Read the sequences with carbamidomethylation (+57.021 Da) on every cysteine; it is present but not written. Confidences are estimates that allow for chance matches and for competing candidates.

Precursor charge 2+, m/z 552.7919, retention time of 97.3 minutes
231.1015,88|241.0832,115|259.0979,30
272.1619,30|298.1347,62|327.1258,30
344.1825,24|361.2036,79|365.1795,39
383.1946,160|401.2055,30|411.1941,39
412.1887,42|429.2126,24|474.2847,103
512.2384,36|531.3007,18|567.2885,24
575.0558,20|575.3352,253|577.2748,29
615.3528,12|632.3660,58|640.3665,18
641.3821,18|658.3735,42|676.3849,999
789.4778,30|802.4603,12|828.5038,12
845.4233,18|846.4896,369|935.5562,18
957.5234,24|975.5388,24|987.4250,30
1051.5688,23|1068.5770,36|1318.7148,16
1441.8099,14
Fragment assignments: 231.1015 [a2], 241.0832 [b2-H2O], 259.0979 [b2], 272.1619 [internal GIT], 361.2036 [y2], 401.2055 [internal EGIT], 411.1941 [b4-H2O], 474.2847 [y3], 512.2384 [b5-H2O], 575.3352 [y4], 658.3735 [y5-H2O], 676.3849 [y5], 789.4778 [y6], 846.4896 [y7], 957.5234 [y8-H2O], 975.5388 [y8]
Proposed peptide: EEGITTLWR - 99%
Formula: C49H77N13O16
Calculated monoisotopic mass: 1103.5611 Da
Intensity explained: 75%
Cleavages seen: 7 of 8
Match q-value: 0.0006

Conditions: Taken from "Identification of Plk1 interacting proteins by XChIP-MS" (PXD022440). Species of origin: Xenopus laevis. The study asks which chromatin-bound and nuclear proteins interact with Polo-like kinase 1 during unperturbed DNA replication in Xenopus egg extracts. Sperm nuclei replicated in extract for 15 or 60 minutes were cross-linked, their chromatin was sheared, and it was immunoprecipitated with anti-Plk1 or pre-immune control serum before shotgun proteomics. Sample details: material: chromatin immunoprecipitate from sperm nuclei replicated in egg extract; extract: formaldehyde cross-linked chromatin immunoprecipitation, in-gel tryptic digest. Cleavage enzyme: trypsin. Tandem mass spectra were obtained on TripleTOF 4600.